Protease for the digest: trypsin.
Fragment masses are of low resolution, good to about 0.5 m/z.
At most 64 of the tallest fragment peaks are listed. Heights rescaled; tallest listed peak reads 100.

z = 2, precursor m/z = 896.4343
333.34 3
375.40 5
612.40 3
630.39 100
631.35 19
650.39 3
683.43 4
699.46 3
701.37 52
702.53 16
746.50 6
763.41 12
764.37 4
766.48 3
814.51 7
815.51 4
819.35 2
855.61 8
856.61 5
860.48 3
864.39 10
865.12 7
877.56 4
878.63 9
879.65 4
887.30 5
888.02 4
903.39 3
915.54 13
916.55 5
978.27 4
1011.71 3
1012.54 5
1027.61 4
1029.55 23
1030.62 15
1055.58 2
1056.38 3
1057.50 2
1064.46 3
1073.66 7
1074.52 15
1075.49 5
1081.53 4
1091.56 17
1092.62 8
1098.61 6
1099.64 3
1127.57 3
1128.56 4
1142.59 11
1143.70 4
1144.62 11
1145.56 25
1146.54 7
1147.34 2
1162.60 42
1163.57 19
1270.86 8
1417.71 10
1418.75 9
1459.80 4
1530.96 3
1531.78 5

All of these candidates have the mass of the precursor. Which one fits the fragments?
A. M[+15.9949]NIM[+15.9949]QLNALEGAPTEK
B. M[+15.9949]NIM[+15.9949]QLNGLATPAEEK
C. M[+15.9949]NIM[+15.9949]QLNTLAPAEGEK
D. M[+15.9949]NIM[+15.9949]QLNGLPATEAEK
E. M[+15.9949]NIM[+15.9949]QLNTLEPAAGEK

C, M[+15.9949]NIM[+15.9949]QLNTLAPAEGEK. Matched b and y ion counts: 10 for A, 10 for B, 18 for C, 11 for D and 16 for E.

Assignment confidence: 0.99
Ions assigned: {"333.34": "y3", "612.40": "y6-18", "630.39": "y6", "631.35": "y6 isotope", "650.39": "b5", "683.43": "y7-18", "701.37": "y7", "702.53": "y7 isotope", "746.50": "b6-17", "763.41": "b6", "764.37": "b6 isotope", "814.51": "y8", "815.51": "y8 isotope", "860.48": "b7-17", "877.56": "b7", "915.54": "y9", "916.55": "y9 isotope", "1012.54": "y10-17", "1029.55": "y10", "1030.62": "y10 isotope", "1073.66": "b9-18", "1074.52": "b9-17", "1075.49": "b9-17 isotope", "1091.56": "b9", "1092.62": "b9 isotope", "1142.59": "y11", "1143.70": "y11 isotope", "1144.62": "b10-18", "1145.56": "b10-17", "1146.54": "b10-17 isotope", "1162.60": "b10", "1163.57": "b10 isotope", "1270.86": "y12", "1417.71": "y13", "1418.75": "y13 isotope", "1459.80": "b13", "1530.96": "y14"}